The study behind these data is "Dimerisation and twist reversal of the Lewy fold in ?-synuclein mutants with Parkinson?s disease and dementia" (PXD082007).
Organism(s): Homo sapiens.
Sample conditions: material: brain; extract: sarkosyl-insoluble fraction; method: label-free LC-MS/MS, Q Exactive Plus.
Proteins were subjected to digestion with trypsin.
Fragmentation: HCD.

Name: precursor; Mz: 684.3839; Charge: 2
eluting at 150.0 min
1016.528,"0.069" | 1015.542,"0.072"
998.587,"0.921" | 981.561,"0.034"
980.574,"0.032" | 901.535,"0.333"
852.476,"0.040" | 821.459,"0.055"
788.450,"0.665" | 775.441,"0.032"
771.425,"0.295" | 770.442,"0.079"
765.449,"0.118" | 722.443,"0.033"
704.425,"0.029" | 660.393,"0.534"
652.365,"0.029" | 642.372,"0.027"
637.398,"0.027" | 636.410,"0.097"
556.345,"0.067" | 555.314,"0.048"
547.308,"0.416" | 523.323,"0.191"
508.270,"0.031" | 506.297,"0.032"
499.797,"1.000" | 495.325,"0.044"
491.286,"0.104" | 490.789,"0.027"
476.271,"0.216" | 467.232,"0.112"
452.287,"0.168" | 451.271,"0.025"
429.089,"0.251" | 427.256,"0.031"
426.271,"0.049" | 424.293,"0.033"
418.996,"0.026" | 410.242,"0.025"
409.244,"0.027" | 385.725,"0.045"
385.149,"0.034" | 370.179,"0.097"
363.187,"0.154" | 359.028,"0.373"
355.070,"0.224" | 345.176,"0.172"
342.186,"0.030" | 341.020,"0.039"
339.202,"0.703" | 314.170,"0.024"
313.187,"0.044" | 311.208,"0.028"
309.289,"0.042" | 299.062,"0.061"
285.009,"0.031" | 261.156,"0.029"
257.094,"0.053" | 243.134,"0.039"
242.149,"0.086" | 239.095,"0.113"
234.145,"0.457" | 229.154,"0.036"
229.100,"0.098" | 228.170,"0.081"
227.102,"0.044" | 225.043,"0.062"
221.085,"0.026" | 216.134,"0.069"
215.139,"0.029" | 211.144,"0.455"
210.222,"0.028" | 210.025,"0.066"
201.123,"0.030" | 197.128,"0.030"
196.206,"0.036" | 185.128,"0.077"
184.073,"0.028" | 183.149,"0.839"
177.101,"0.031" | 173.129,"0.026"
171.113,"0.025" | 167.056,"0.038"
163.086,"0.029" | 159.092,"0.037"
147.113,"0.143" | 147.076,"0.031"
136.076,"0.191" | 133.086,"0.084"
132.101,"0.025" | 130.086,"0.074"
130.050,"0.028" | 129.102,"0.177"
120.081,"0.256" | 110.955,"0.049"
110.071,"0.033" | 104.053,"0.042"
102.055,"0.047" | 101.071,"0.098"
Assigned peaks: immonium Q = 101.071; immonium E = 102.055; y1-H2O+ = 129.102; y1-NH3+ = 130.086; y1+ = 147.113; int(LP-CO) = 183.149; int(LA) = 185.128; int(LP) = 211.144; int(LE-CO) = 215.139; y2-H2O+ = 216.134; a2+ = 229.100; y2+ = 234.145; int(LQ) = 242.149; int(LE) = 243.134; b2+ = 257.094; int(QLA) = 313.187; int(ALE) = 314.170; int(PLQ) = 339.202; a3+ = 342.186; y3-H2O+ = 345.176; y3+ = 363.187; b3+ = 370.179; y7-H2O++ = 385.725; int(LQLA) = 426.271; int(LALE) = 427.256; y8++ = 451.271; int(LPLQ) = 452.287; b4+ = 467.232; y4+ = 476.271; y9-H2O++ = 490.789; y9-NH3++ = 491.286; y9++ = 499.797; int(PLQLA) = 523.323; y5+ = 547.308; int(PLQLAL) = 636.410; y6+ = 660.393; y7-H2O+ = 770.442; y7-NH3+ = 771.425; y7+ = 788.450; b7+ = 821.459; y8+ = 901.535; y9-H2O+ = 980.574; y9-NH3+ = 981.561; y9+ = 998.587
Leading candidate: C(pyrocam)LLPLQLALESK
Match probability: 75%
Measured neutral mass: 1366.753 Da